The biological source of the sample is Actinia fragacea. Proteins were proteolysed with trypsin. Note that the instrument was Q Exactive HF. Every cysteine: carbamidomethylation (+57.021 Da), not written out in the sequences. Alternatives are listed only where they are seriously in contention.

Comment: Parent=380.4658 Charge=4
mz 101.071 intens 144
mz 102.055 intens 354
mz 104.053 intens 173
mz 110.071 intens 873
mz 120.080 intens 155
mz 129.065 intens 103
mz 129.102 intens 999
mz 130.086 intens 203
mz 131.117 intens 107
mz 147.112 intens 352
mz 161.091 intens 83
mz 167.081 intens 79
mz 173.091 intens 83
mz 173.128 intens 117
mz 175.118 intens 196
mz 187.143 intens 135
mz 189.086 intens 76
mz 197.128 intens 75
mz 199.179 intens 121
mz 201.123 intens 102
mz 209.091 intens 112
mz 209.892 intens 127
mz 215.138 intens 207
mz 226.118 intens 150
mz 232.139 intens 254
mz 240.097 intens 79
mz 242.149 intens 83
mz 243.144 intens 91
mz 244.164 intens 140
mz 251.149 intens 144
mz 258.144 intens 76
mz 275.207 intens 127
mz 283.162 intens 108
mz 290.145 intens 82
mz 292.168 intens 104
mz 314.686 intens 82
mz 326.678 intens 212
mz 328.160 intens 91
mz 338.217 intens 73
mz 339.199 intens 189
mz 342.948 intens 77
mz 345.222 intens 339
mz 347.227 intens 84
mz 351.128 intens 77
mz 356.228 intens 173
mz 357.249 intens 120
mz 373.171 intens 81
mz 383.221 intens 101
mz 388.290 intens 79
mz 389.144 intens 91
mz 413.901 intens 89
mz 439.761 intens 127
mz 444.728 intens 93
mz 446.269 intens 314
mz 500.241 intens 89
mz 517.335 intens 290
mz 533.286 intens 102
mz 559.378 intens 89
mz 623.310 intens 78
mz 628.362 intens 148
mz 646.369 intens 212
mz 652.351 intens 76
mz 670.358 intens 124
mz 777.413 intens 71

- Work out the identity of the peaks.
  175.118 -> y1 +R; 232.139 -> y2 +G; 345.222 -> y3 +I; 446.269 -> y4 +T; 292.168 -> y5++ +H; 670.358 -> y6 +S; 373.171 -> b3 +DKE; 623.310 -> b5 +IH; 283.162 -> y5-H2O++; 652.351 -> y6-H2O; 326.678 -> y6-H2O++; 383.221 -> y7-H2O++; 439.761 -> y8-H2O++; 226.118 -> b2-H2O; 102.055 -> immonium E; 110.071 -> immonium H

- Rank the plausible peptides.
  DKEIHLLSHTIGR
P(correct): 0.99
Probable co-eluting peptide: KNLEQQMEELKK/4 at m/z 380.21, with 147.112 -> y1; 243.144 -> b2; 275.207 -> y2; 356.228 -> b3; 388.290 -> y3; 517.335 -> y4; 646.369 -> y5; 777.413 -> y6